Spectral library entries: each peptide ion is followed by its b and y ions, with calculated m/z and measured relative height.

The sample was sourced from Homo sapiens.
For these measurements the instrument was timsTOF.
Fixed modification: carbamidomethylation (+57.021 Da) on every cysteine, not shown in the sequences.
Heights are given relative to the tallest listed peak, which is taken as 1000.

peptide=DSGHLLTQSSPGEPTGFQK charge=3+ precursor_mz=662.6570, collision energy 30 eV
240.1343=312 [y4 2+]
260.0877=135 [b3]
339.1845=293 [y6 2+]
362.6848=643 [b7 2+]
397.1466=211 [b4]
426.7141=207 [b8 2+]
470.2302=500 [b9 2+]
479.2613=372 [y4]
480.7429=838 [y9 2+]
510.2307=417 [b5]
513.7462=203 [b10 2+]
524.2589=312 [y10 2+]
580.3090=180 [y5]
590.7833=323 [b12 2+]
623.3148=489 [b6]
655.3046=338 [b13 2+]
677.3617=1000 [y6]
682.3281=384 [y13 2+]
724.3624=338 [b7]
738.8701=278 [y14 2+]
754.3548=331 [b15 2+]
806.4043=218 [y7]
852.4210=241 [b8]
863.4258=372 [y8]
939.4531=195 [b9]
960.4785=436 [y9]
1026.4851=237 [b10]
1047.5105=169 [y10]
1134.5426=410 [y11]
1309.6019=384 [b13]
1363.6488=244 [y13]

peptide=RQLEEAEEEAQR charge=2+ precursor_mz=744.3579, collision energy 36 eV
374.2146=752 [y3]
503.2572=639 [y4]
527.2936=845 [b4]
632.2998=825 [y5]
656.3362=691 [b5]
761.3424=1000 [y6]
832.3795=412 [y7]
856.4159=845 [b7]
961.4221=752 [y8]
985.4585=773 [b8]
1114.5011=361 [b9]
1185.5382=402 [b10]
1313.5968=495 [b11]
1331.6074=289 [y11]

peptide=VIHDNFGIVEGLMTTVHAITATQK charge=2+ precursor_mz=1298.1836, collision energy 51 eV
548.3038=1000 [y5]
661.3879=431 [y6]
732.4250=304 [y7]
869.4839=608 [y8]
896.4625=735 [b8]
995.5309=961 [b9]
1294.6790=471 [b12]
1301.6882=716 [y12]
1425.7195=225 [b13]

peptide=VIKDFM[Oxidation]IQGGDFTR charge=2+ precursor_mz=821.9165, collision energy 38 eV
423.2350=716 [y3]
456.2816=468 [b4]
538.2620=624 [y4]
595.2834=661 [y5]
603.3501=642 [b5]
652.3049=752 [y6]
750.3855=981 [b6]
780.3635=761 [y7]
863.4695=844 [b7]
893.4476=899 [y8]
991.5281=440 [b8]
1040.4829=358 [y9]
1187.5514=486 [y10]
1220.5980=358 [b11]
1302.5784=495 [y11]
1367.6664=1000 [b12]
1430.6732=395 [y12]

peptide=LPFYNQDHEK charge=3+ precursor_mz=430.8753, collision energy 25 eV
413.2143=336 [y3]
467.2067=588 [y7 2+]
521.2758=268 [b4]
528.2413=344 [y4]
540.7409=464 [y8 2+]
589.2673=1000 [y9 2+]
656.2998=528 [y5]
770.3428=480 [y6]
878.4043=244 [b7]
933.4061=332 [y7]
1080.4745=124 [y8]

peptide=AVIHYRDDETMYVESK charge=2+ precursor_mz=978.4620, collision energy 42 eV
363.1874=515 [y3]
462.2558=748 [y4]
625.3192=737 [y5]
756.3597=687 [y6]
970.4741=1000 [b8]
986.4500=475 [y8]
1099.5167=455 [b9]

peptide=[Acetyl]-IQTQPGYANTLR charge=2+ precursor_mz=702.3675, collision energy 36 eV
284.1605=892 [b2]
385.2082=551 [b3]
503.2936=324 [y4]
513.2667=254 [b4]
574.3307=406 [y5]
610.3195=535 [b5]
667.3409=124 [b6]
737.3940=303 [y6]
794.4155=254 [y7]
891.4683=1000 [y8]
1015.4843=286 [b9]
1019.5269=324 [y9]
1120.5746=335 [y10]
1248.6332=313 [y11]

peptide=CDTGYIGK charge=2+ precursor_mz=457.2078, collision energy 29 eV
204.1343=230 [y2]
276.0649=393 [b2]
317.2183=591 [y3]
377.1125=432 [b3]
434.1340=261 [b4]
480.2816=397 [y4]
537.3031=872 [y5]
597.1973=307 [b5]
638.3508=1000 [y6]
753.3777=825 [y7]

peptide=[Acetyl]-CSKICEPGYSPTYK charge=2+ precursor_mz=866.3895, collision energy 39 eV
310.1761=1000 [y2]
418.1755=651 [b3]
508.2766=239 [y4]
531.2595=376 [b4]
595.3086=523 [y5]
691.2902=468 [b5]
820.3328=651 [b6]
912.4462=890 [y8]
1041.4888=963 [y9]
1201.5194=973 [y10]